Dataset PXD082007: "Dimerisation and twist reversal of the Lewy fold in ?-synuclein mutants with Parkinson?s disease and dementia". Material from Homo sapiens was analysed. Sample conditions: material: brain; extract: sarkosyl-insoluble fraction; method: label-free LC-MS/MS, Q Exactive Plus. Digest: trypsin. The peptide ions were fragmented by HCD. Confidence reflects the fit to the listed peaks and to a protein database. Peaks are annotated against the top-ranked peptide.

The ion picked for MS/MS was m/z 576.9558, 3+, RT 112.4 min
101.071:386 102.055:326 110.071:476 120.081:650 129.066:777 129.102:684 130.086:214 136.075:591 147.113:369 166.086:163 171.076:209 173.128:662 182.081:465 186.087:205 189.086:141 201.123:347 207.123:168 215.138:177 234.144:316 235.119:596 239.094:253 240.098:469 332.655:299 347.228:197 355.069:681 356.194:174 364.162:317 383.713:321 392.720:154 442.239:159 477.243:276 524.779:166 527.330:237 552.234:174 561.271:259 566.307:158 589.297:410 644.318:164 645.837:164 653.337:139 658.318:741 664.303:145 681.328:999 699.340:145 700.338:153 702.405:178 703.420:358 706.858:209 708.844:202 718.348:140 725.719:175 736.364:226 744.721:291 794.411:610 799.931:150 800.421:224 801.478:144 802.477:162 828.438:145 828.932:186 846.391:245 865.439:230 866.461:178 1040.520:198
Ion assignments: 182.081: y1 +Y; 561.271: y4 +HEL; 658.318: y5 +P; 846.391: y7 +ST; 800.421: y14(2+); 699.340: b6; 442.239: b8(2+) +IA; 653.337: b12(2+); 240.098: b2-H2O; 566.307: b5-H2O; 681.328: b6-H2O; 794.411: b7-H2O; 865.439: b8-H2O; 477.243: b9-NH3(2+); 644.318: b12-H2O(2+); 708.844: b13-H2O(2+); 102.055: a1; 364.162: internal PHE; 101.071: immonium Q; 110.071: immonium H; 136.075: immonium Y
Best hit: EQGLRDIASTPHELY - almost certain, 99%
Share of listed intensity explained: 39%
Protein match: Collagen alpha-2(VI) chain (COL6A2, P12110)
Position in protein: 198-212
Taxon: Homo sapiens
Neutral mass: 1727.846 Da
Specificity: one end was not made by the enzyme
Stretches of unproven order: Q2-D6, I7-A8, S9-T10, E13-L14